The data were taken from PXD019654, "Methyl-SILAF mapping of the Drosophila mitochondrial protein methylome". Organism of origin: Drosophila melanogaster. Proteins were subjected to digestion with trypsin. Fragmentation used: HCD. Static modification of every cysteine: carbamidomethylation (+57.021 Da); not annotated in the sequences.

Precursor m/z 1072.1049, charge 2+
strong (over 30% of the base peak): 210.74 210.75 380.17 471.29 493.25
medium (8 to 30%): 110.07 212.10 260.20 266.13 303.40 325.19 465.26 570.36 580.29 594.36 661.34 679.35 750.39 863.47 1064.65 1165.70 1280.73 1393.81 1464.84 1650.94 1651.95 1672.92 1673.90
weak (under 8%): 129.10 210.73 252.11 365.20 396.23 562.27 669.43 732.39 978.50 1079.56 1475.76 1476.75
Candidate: GAHNISVAIDTPQGLVVPNIK
Match confidence: 99%
Modifications: none; Formula: C95H159N27O29; Calculated mass: 2142.1797 Da; Matched intensity: 80%; Bond coverage: 13 of 20; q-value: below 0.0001; Observed mass: 2142.195 Da
Peak assignments: 110.07: immonium H, 129.10: y1-H2O, 212.10: internal PN, 252.11: internal HN, 260.20: y2, 266.13: b3, 325.19: internal PNI, 365.20: internal HNI, 380.17: b4, 396.23: internal PQGL, 465.26: a5, 471.29: y4, 493.25: b5, 562.27: b6-H2O, 570.36: y5, 580.29: b6, 594.36: internal PQGLVV, 661.34: b7-H2O, 669.43: y6, 679.35: b7, 732.39: b8-H2O, 750.39: b8, 863.47: b9, 978.50: b10, 1064.65: y10, 1079.56: b11, 1165.70: y11, 1280.73: y12, 1393.81: y13, 1464.84: y14, 1650.94: y16, 1651.95: y16 M+1, 1672.92: b17